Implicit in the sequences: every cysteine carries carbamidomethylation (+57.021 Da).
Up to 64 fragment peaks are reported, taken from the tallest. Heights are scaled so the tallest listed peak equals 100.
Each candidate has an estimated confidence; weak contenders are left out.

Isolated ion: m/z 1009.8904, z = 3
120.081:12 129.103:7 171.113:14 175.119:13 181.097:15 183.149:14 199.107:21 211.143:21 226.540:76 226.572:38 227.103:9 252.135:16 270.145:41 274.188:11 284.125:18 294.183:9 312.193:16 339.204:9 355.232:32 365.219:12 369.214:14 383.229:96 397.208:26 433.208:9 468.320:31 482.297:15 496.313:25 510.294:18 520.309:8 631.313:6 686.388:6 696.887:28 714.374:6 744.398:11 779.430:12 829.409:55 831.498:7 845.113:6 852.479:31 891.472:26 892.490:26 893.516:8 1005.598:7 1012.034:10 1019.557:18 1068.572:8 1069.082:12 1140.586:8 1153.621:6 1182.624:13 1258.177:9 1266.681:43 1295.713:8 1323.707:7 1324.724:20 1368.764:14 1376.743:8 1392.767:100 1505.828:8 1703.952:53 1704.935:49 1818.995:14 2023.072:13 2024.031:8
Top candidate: IPTALPEGLLGFDPTLPLYKFNLNEVR
How sure: 99%
Modifications: none
Elemental formula: C143H223N33O39
Calculated mass: 3026.6481 Da
Mass error: +0.4 ppm
Backbone bonds with an ion: 19 of 26
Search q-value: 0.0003
Protein: Peptide ABC transporter substrate-binding protein (JM64_03080, A0A172T294)
Neutral mass: 3026.649 Da
Peak annotations: 1392.767 y11 | 383.229 b4 | 1703.952 y14 | 1266.681 y22(2+) | 270.145 int(PTA) | 355.232 a4 | 852.479 y14(2+) | 468.320 a5 | 696.887 y11(2+) | 891.472 y7 | 397.208 int(LPEG) | 496.313 b5 | 199.107 int(PT) | 211.143 b2 | 1324.724 b13 | 284.125 int(PEG) | 1019.557 y8 | 510.294 y8(2+) | 252.135 int(PTA-H2O) | 312.193 b3 | 181.097 int(PT-H2O) | 1818.995 y15 | 171.113 int(GL) | 183.149 a2 | 2023.072 y17 | 1182.624 y9 | 175.119 y1 | 365.219 b4-H2O | 120.081 immonium F | 1069.082 y18(2+) isotope | 779.430 b8 | 274.188 y2 | 744.398 y6 | 1012.034 y17(2+) | 227.103 int(PE) | 1258.177 y22-NH3(2+) | 294.183 b3-H2O | 433.208 int(LGFD) | 1295.713 y10 | 1505.828 y12 | 1068.572 y18(2+) | 1005.598 b10 | 1153.621 y20(2+)

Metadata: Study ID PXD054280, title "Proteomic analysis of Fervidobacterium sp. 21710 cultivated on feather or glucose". Recorded for this sample: organism: Fervidobacterium sp; strain: DSM 21710; genome: CP126500. Digestion of the proteins employed trypsin. Data acquired on Orbitrap Exploris 480.